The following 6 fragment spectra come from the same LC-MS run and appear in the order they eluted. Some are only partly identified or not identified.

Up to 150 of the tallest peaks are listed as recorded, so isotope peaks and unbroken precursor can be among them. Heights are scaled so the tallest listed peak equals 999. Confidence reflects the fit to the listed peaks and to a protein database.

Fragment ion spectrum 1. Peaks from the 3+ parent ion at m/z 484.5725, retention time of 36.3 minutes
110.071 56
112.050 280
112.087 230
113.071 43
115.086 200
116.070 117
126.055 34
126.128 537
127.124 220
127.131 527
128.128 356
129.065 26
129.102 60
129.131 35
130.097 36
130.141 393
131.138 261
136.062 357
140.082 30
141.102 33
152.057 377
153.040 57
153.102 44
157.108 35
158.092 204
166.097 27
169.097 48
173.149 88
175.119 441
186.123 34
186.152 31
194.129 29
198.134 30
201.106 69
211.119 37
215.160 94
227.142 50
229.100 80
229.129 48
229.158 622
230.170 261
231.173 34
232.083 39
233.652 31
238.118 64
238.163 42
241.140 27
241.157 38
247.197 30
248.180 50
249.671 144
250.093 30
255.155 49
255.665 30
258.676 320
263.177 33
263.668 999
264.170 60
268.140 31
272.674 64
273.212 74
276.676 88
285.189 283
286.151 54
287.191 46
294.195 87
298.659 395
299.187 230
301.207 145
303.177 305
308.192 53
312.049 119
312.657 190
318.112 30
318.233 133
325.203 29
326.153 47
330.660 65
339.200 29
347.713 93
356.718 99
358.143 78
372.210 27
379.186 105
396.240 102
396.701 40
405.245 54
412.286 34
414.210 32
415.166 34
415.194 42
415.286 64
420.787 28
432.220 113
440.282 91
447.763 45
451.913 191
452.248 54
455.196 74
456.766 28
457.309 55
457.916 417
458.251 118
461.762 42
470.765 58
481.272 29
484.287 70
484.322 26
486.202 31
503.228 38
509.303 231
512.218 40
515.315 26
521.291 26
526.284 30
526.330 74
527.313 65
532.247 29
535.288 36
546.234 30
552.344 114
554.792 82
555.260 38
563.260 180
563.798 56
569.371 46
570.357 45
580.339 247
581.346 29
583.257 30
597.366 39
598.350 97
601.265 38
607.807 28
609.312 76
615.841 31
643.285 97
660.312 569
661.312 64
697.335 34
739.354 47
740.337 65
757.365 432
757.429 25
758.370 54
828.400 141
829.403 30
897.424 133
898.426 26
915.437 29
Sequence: [TMT6plex]-ARS[Phospho]APPMEGAR
Assignment confidence: 99%
Other candidates: -
Chemical formula: C54[13C]4H100N18[15N]O20PS; Calculated monoisotopic mass: 1450.6955 Da; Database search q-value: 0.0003; Organism: Homo sapiens
Identified fragments: R-NH3 immonium at 112.087, tag reporter at 126.128, tag reporter at 127.124, tag reporter at 127.131, tag reporter at 128.128, GA internal at 129.065, tag reporter at 129.131, tag reporter at 130.141, tag reporter at 131.138, AP-CO internal at 141.102, y1-H2O at 157.108, y1-NH3 at 158.092, AP internal at 169.097, y1 at 175.119, PM-CO internal at 201.106, PM internal at 229.100, y2-NH3 at 229.129, b2 2+ at 229.158, tag ion at 230.170, tag ion isotope at 231.173, b3-H3PO4 2+ at 263.668, b3-H3PO4 2+ isotope at 264.170, a1 at 273.212, y3-NH3 at 286.151, b4-H3PO4 2+ at 299.187, b1 at 301.207, y3 at 303.177, b3 2+ at 312.657, MEG internal at 318.112, PPM internal at 326.153, y6 2+ at 330.660, b5-H3PO4 2+ at 347.713, PME internal at 358.143, y7 2+ at 379.186, b6-H3PO4 2+ at 396.240, b5 2+ at 396.701, y4-H2O at 414.210, PMEG internal at 415.166, y4-NH3 at 415.194, y4 at 432.220, b2-NH3 at 440.282, prec-H3PO4 3+ at 451.913, prec-H3PO4 3+ isotope at 452.248, PPME internal at 455.196, b2 at 457.309, b7-H3PO4 2+ at 461.762, PMEGA internal at 486.202, PPMEG internal at 512.218, b8-H3PO4 2+ at 526.284, b3-H3PO4 at 526.330, y5-NH3 at 546.234, b9-H3PO4 2+ at 554.792, y5 at 563.260, PPMEGA internal at 583.257, b4-H3PO4 at 597.366, y6-NH3 at 643.285, y6 at 660.312, y6 isotope at 661.312, y7-H2O at 739.354, y7-NH3 at 740.337, y7 at 757.365, y7 isotope at 758.370, y8 at 828.400, y8 isotope at 829.403, y9-H3PO4 at 897.424, y9-H3PO4 isotope at 898.426

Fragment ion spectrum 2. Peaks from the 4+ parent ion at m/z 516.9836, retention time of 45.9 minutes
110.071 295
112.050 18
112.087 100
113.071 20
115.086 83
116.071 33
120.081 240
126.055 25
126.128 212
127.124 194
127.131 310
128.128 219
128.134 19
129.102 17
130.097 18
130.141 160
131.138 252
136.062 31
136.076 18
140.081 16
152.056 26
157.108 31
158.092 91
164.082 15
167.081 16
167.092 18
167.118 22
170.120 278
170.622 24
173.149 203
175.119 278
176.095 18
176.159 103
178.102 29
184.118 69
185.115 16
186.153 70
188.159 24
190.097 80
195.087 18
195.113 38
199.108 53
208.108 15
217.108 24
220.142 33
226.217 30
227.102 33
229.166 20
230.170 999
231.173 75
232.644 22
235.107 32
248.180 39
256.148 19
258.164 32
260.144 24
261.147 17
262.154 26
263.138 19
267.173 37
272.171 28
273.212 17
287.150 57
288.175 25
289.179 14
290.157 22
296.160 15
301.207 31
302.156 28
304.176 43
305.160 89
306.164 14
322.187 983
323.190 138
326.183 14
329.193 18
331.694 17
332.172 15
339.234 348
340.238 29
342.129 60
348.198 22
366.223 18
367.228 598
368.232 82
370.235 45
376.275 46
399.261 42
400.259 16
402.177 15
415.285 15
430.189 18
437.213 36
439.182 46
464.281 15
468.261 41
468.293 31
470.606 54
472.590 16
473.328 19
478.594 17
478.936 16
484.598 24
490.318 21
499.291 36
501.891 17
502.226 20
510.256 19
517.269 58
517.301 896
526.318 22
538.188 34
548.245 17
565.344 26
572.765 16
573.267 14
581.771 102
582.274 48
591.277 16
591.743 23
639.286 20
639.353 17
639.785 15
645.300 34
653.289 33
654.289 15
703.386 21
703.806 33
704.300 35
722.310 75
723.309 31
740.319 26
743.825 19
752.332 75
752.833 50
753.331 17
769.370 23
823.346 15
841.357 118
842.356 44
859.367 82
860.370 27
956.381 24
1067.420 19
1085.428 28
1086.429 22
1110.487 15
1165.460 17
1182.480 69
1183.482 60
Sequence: [TMT6plex]-HPPEDFRHS[Phospho]SEDFR
Assignment confidence: 95%
Other candidates: -
Chemical formula: C84[13C]4H127N25[15N]O30P; Calculated monoisotopic mass: 2063.9054 Da; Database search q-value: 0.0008; Organism: Homo sapiens
Identified fragments: H immonium at 110.071, R-NH3 immonium at 112.087, F immonium at 120.081, tag reporter at 126.128, tag reporter at 127.124, tag reporter at 127.131, tag reporter at 128.128, tag reporter at 128.134, tag reporter at 130.141, tag reporter at 131.138, y1-H2O at 157.108, y1-NH3 at 158.092, PP-CO internal at 167.118, y1 at 175.119, b1 2+ at 184.118, PP internal at 195.113, PE-CO internal at 199.108, PE internal at 227.102, tag ion at 230.170, tag ion isotope at 231.173, b2 2+ at 232.644, y2-H2O at 304.176, y2-NH3 at 305.160, y2-NH3 isotope at 306.164, y2 at 322.187, y2 isotope at 323.190, a1 at 339.234, a1 isotope at 340.238, PED internal at 342.129, b1 at 367.228, b1 isotope at 368.232, y7-H3PO4 2+ at 430.189, y3 at 437.213, PPED internal at 439.182, b2 at 464.281, y4-H2O at 548.245, y9-H3PO4 2+ at 581.771, y9-H3PO4 2+ isotope at 582.274, y10-H3PO4 2+ at 639.286, y10-H3PO4 2+ isotope at 639.785, PEDFR internal at 645.300, y5 at 653.289, y5 isotope at 654.289, y11-H3PO4 2+ at 703.806, y6-H3PO4 at 722.310, y6-H3PO4 isotope at 723.309, y12-H3PO4 2+ at 752.332, y12-H3PO4 2+ isotope at 752.833, y12-H3PO4 2+ 2nd isotope at 753.331, y7-H3PO4 at 859.367, y7-H3PO4 isotope at 860.370

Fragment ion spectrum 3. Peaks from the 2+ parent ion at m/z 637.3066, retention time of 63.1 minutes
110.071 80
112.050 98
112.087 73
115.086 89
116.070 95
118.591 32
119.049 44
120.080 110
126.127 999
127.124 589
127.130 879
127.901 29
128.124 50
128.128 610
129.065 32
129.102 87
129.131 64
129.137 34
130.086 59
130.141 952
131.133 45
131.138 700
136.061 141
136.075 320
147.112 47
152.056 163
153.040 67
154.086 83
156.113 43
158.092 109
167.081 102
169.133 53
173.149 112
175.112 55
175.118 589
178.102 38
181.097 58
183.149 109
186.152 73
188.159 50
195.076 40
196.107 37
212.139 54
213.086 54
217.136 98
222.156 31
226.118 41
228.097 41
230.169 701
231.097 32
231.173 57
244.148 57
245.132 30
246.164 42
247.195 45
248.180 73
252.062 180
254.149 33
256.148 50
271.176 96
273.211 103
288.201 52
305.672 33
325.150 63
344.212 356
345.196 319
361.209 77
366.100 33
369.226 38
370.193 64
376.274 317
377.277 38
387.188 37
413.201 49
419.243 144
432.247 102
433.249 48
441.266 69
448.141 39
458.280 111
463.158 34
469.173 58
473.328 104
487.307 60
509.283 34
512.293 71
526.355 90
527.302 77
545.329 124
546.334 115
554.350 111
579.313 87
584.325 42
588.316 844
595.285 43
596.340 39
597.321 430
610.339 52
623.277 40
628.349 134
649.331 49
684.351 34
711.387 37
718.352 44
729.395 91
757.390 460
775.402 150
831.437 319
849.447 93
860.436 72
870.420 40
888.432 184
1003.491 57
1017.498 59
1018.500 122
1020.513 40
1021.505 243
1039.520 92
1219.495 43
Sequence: [TMT6plex]-DIS[Phospho]TEMIR
Assignment confidence: 95%
Other candidates: -
Chemical formula: C47[13C]4H90N12[15N]O20PS; Calculated monoisotopic mass: 1272.5988 Da; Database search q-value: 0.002; Organism: Homo sapiens
Identified fragments: R-NH3 immonium at 112.087, tag reporter at 126.127, tag reporter at 127.124, tag reporter at 127.130, tag reporter at 128.124, tag reporter at 128.128, tag reporter at 129.131, tag reporter at 129.137, tag reporter at 130.141, tag reporter at 131.133, tag reporter at 131.138, y1-NH3 at 158.092, y1 at 175.118, tag ion at 230.169, tag ion isotope at 231.173, y2-NH3 at 271.176, y2 at 288.201, b1 at 345.196, y3 at 419.243, b2 at 458.280, b3-H3PO4 at 527.302, prec-H3PO4 2+ at 588.316, b4-H3PO4 at 628.349, y5 at 649.331, y6-H3PO4 at 718.352, b5-H3PO4 at 757.390, y7-H3PO4 at 831.437, b6-H3PO4 at 888.432

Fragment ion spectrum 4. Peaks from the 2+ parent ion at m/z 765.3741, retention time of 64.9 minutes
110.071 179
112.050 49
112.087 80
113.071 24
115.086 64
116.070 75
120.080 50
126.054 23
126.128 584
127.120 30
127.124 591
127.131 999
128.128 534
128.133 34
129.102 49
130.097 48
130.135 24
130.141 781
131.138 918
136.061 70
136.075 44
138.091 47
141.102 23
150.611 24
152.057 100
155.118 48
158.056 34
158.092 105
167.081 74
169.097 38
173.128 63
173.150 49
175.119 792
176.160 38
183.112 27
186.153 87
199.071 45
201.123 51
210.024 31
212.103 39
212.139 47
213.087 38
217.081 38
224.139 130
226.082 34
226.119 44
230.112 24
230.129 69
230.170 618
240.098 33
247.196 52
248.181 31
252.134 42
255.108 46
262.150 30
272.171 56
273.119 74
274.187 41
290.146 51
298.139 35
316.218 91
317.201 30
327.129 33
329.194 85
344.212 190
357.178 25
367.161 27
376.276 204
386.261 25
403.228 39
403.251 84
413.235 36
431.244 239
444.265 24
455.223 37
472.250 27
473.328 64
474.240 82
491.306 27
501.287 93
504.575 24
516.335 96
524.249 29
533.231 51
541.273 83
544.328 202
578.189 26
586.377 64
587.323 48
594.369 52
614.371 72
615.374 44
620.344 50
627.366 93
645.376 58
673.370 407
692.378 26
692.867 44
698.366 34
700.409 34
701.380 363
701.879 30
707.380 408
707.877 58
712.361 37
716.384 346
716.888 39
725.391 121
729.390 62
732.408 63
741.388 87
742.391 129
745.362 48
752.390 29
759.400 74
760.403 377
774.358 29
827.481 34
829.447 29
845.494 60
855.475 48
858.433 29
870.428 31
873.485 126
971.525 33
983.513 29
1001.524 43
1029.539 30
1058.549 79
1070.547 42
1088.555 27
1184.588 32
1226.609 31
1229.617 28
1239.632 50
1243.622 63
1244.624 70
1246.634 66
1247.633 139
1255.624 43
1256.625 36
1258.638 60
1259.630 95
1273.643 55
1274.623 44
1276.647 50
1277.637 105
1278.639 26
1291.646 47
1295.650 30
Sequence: [TMT6plex]-NSLESISS[Phospho]IDR
Assignment confidence: 70%
Other candidates: [TMT6plex]-NSLESIS[Phospho]SIDR - 30%
Organism: Homo sapiens
Identified fragments, assuming the first: R-NH3 immonium at 112.087, tag reporter at 126.128, tag reporter at 127.120, tag reporter at 127.124, tag reporter at 127.131, tag reporter at 128.128, tag reporter at 128.133, tag reporter at 130.135, tag reporter at 130.141, tag reporter at 131.138, y1-NH3 at 158.092, y1 at 175.119, tag ion at 230.170, y2-NH3 at 273.119, y2 at 290.146, a1 at 316.218, b1 at 344.212, y3 at 403.228, a2 at 403.251, b2-H2O at 413.235, b2 at 431.244, y4-H3PO4 at 472.250, a3 at 516.335, b3 at 544.328, a4 at 645.376, b4 at 673.370, prec-H3PO4 2+ at 716.384, prec-H3PO4 2+ isotope at 716.888, a5 at 732.408, b5-H2O at 742.391, y7-H3PO4 at 759.400, b5 at 760.403, a6 at 845.494, b6-H2O at 855.475, b6 at 873.485, y9-H3PO4 at 1001.524, b8-H3PO4 at 1029.539, y10-H3PO4 at 1088.555

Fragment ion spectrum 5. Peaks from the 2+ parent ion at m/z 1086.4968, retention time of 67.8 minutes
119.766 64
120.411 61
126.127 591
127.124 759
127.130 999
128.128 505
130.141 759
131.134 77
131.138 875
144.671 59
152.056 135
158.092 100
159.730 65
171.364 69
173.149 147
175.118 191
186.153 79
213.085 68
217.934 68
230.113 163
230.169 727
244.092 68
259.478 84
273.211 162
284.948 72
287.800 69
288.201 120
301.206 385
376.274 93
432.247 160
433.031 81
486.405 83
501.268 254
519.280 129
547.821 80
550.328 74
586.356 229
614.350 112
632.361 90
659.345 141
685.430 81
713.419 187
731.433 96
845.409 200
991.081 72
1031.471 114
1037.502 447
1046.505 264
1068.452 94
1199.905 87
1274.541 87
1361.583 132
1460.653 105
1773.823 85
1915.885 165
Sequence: [TMT6plex]-AMSLVS[Phospho]NEGEGEQNEIR
Assignment confidence: 50%
Other candidates: [TMT6plex]-AMS[Phospho]LVSNEGEGEQNEIR - 45%
Organism: Homo sapiens
Identified fragments, assuming the first: tag reporter at 126.127, tag reporter at 127.124, tag reporter at 127.130, tag reporter at 128.128, tag reporter at 130.141, tag reporter at 131.134, tag reporter at 131.138, y1-NH3 at 158.092, y1 at 175.118, tag ion at 230.169, NE internal at 244.092, a1 at 273.211, y2 at 288.201, b1 at 301.206, b2 at 432.247, b3-H2O at 501.268, b3 at 519.280, b4-H2O at 614.350, b4 at 632.361, y5 at 659.345, b5-H2O at 713.419, b5 at 731.433, y7 at 845.409, y9 at 1031.471, prec-H3PO4 2+ at 1037.502

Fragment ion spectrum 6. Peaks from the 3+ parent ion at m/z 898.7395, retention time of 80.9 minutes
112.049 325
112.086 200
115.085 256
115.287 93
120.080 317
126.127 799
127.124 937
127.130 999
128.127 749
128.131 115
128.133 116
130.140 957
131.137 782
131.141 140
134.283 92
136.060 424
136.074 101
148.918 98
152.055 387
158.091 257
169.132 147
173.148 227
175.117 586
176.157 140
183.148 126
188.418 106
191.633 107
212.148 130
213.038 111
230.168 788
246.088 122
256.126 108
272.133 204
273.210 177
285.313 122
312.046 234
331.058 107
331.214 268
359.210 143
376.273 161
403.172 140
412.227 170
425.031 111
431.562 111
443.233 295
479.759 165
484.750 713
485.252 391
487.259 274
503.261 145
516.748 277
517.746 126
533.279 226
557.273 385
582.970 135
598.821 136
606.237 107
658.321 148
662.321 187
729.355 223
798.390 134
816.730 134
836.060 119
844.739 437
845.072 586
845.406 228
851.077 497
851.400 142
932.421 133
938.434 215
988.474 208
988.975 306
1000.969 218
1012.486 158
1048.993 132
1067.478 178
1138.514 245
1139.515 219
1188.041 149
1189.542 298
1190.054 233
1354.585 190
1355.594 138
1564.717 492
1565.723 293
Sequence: [TMT6plex]-EM[Oxidation]DTART[Phospho]PLSEAEFEEIMNR
Assignment confidence: 75%
Other candidates: [TMT6plex]-EM[Oxidation]DT[Phospho]ARTPLSEAEFEEIMNR - 20%
Organism: Homo sapiens
Identified fragments, assuming the first: R-NH3 immonium at 112.086, F immonium at 120.080, tag reporter at 126.127, tag reporter at 127.124, tag reporter at 127.130, tag reporter at 128.127, tag reporter at 128.131, tag reporter at 128.133, tag reporter at 130.140, tag reporter at 131.137, tag reporter at 131.141, y1-NH3 at 158.091, y1 at 175.117, tag ion at 230.168, y2-NH3 at 272.133, a1 at 331.214, b1 at 359.210, y3-NH3 at 403.172, b7-H3PO4 2+ at 516.748, y4 at 533.279, b3-CH4SO at 557.273, b4-CH4SO at 658.321, y5 at 662.321, b5-CH4SO at 729.355, b6-NH3 at 932.421, y7 at 938.434, y17-H3PO4 2+ at 988.474, y17-H3PO4 2+ isotope at 988.975, y8 at 1067.478, y9 at 1138.514, y9 isotope at 1139.515, y11 at 1354.585, y11 isotope at 1355.594, y13 at 1564.717, y13 isotope at 1565.723

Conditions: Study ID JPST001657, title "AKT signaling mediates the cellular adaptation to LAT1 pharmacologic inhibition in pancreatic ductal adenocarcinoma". organism=Homo sapiens. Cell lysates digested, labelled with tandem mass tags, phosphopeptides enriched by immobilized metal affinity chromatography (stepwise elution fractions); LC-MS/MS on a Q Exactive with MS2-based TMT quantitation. Protein cleavage by trypsin. The instrument used was Q Exactive.